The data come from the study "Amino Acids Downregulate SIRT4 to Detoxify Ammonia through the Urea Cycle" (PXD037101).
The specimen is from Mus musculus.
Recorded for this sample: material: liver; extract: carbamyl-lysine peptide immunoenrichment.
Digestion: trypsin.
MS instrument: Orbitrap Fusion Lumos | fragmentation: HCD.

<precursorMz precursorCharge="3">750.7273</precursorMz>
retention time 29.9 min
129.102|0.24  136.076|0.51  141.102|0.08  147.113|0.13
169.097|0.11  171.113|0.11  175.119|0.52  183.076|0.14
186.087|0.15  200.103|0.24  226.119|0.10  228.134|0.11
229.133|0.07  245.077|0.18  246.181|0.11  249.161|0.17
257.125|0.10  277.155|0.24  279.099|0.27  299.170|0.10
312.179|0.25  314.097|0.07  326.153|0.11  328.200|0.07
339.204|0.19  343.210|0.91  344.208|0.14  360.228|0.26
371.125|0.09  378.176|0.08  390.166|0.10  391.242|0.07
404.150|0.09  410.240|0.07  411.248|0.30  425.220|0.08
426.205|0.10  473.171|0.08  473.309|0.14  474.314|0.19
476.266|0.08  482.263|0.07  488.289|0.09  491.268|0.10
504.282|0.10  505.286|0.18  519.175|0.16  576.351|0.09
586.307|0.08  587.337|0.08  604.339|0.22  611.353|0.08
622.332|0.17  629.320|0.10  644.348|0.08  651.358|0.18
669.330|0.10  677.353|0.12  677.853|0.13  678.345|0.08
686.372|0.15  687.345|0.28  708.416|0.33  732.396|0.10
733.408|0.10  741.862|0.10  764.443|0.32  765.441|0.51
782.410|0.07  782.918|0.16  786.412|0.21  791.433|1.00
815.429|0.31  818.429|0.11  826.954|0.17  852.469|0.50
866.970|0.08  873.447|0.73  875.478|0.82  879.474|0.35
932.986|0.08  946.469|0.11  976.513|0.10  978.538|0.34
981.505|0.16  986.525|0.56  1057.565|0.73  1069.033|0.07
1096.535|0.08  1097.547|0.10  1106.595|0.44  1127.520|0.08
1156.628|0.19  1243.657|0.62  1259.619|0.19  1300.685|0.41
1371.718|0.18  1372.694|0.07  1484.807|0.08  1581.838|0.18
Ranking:
* LGQSDPAPLQHQVDIYQK(cam)R | moderate, 75%
* another sequence or form | very weak, 25%
Peak labels: immonium Y 136.076; PA-28 internal 141.102; PA internal 169.097; b2 171.113; y1 175.119; GQ internal 186.087; QV internal 228.134; IY-28 internal 249.161; IY internal 277.155; b3 299.170; PLQ internal 339.204; y2-17 343.210; APLQ internal 410.240; y3 488.289; y9^2+ 622.332; PAPLQH internal 644.348; y4 651.358; b7 669.330; b13-18^2+ 677.353; b13-17^2+ 677.853; y10^2+ 686.372; y5 764.443; y12-18^2+ 782.410; y12-17^2+ 782.918; y12^2+ 791.433; y13-17^2+ 818.429; y13^2+ 826.954; y14-17^2+ 866.970; y14^2+ 875.478; b9 879.474; y15^2+ 932.986; y16^2+ 976.513; y7 978.538; y18^2+ 1069.033; y8 1106.595; y9 1243.657; b13 1371.718; y11 1484.807; y12 1581.838